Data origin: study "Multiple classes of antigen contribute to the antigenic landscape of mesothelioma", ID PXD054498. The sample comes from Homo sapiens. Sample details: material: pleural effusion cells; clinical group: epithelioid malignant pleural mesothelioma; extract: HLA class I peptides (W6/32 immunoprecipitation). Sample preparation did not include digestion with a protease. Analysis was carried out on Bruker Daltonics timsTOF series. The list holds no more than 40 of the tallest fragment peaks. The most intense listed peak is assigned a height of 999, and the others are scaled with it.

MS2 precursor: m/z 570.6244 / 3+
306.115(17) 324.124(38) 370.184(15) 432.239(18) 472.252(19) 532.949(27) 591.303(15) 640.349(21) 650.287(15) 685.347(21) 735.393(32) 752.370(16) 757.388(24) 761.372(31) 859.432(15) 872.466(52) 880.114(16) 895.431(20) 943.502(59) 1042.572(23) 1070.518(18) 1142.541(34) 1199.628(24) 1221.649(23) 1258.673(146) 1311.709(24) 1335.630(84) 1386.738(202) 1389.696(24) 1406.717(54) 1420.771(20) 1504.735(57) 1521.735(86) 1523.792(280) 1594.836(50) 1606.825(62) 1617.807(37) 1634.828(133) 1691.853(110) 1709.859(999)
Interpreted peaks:
- y4, 432.239
- y6 +RF, 735.393
- y7 +H, 872.466
- y8 +A, 943.502
- y8^2, 472.252
- y9 +V, 1042.572
- y12 +KSE, 1386.738
- y13 +H, 1523.792
- y14 +A, 1594.836
- b3 +DAH, 324.124
- b12, 1406.717
- b13 +D, 1521.735
- b13^2, 761.372
- b14 +L, 1634.828
- y12-NH3^2, 685.347
- b3-H2O, 306.115
- b6-H2O, 650.287
- b12-NH3, 1389.696
- b13-NH3, 1504.735
- b13-H2O^2, 752.370
- b14-NH3, 1617.807
- a14, 1606.825
- p, 1709.859
Peptide call: DAHKSEVAHRFKDLG [99%]
Modified residues: none | Formula: C74H116N24O23 | Monoisotopic mass: 1708.8645 Da | Matched intensity: 78% | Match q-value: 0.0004 | Taxon: Homo sapiens | Observed mass: 1708.851 Da | Residues the ladder does not order: K4-E6, R10-F11